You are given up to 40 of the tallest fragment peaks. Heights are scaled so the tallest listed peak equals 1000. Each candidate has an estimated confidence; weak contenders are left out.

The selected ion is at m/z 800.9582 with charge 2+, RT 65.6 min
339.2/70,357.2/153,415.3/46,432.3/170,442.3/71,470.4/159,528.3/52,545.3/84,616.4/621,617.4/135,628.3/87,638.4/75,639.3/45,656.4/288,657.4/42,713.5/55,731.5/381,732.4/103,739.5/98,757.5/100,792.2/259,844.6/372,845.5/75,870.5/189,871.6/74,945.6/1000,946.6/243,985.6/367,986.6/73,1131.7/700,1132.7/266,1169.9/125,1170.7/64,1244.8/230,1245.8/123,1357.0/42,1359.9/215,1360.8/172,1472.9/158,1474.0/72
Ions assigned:
  432.3 y4
  545.3 y5 +L
  616.4 y6 +A
  731.5 y7 +D
  844.6 y8 +I
  945.6 y9 +T
  1131.7 y10 +W
  1244.8 y11 +L
  1359.9 y12 +D
  1472.9 y13 +L
  357.2 b3 +KLD
  470.4 b4 +L
  656.4 b5 +W
  757.5 b6 +T
  870.5 b7 +I
  985.6 b8 +D
  1169.9 b10 +AL
  415.3 y4-17
  528.3 y5-17
  713.5 y7-18
  339.2 b3-18
  638.4 b5-18
  739.5 b6-18
  442.3 a4
  792.2 precursor-18^2
  617.4 y6 13C
  657.4 b5 13C
  732.4 y7 13C
  845.5 y8 13C
  871.6 b7 13C
  946.6 y9 13C
  986.6 b8 13C
  1132.7 y10 13C
  1170.7 b10 13C
  1245.8 y11 13C
  1360.8 y12 13C
  1474.0 y13 13C
Putative peptide: KLDLWTIDALSVAR
Confidence in the match: high
Modifications: none
Formula: C73H121N19O21
Monoisotopic mass: 1599.8984 Da
Share of listed intensity explained: 98%
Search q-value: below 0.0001
Observed mass: 1599.902 Da
Residues the ladder does not order: S11-R14

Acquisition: The specimen is from Cutibacterium granulosum DSM 20700. The enzyme used for digestion was trypsin. Fragmentation by CID; spectra measured on Orbitrap Fusion Lumos. MS2 resolution: low (0.5 m/z tolerance).